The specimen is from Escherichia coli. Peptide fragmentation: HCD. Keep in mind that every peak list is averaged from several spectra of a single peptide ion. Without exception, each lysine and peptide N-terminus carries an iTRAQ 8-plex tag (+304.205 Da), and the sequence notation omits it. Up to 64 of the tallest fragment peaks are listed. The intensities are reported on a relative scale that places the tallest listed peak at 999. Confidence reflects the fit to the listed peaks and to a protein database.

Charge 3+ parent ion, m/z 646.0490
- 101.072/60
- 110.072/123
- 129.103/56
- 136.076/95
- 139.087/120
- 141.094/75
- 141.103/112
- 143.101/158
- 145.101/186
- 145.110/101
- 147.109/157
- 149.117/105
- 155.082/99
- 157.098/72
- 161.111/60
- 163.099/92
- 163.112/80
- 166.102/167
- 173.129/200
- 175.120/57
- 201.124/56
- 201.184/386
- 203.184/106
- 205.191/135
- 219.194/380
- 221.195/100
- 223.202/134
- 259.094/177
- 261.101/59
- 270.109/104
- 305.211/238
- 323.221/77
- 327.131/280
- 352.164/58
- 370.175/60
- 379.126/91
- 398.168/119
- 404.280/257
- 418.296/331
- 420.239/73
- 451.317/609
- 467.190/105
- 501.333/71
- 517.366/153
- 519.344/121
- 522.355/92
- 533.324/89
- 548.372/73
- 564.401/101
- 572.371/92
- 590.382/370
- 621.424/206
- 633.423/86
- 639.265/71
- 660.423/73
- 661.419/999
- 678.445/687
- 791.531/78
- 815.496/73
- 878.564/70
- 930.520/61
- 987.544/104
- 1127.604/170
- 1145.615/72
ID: LTAAPGN(+0.98)GASIGGLK
Conf.: firm
Formula: C71[13C]14H146N22[15N]2O26; Matched intensity: 54%; Protein: Phosphoglucomutase (pgm, P36938); Location: 482-496; Taxon: Escherichia coli
Peak identities: 661.42 is b4+ | 678.45 is y4+ | 451.32 is y1+ | 590.38 is b3+ | 418.30 is b1+ | 327.13 is internal-PGN(+0.98)G | 305.21 is tag ion | 621.42 is y3+ | 173.13 is internal-SI-CO | 1127.60 is b10-H2O+ | 519.34 is b2+ | 398.17 is internal-PGN(+0.98)GA | 270.11 is internal-PGN(+0.98) | 987.54 is b8+ | 564.40 is y2+ | 155.08 is internal-PG | 572.37 is b3-H2O+ | 633.42 is a4+ | 791.53 is y5+ | 815.50 is b6+ | 1145.62 is b10+ | 501.33 is b2-H2O+ | 878.56 is y6+ | 930.52 is b7+ | 201.12 is internal-SI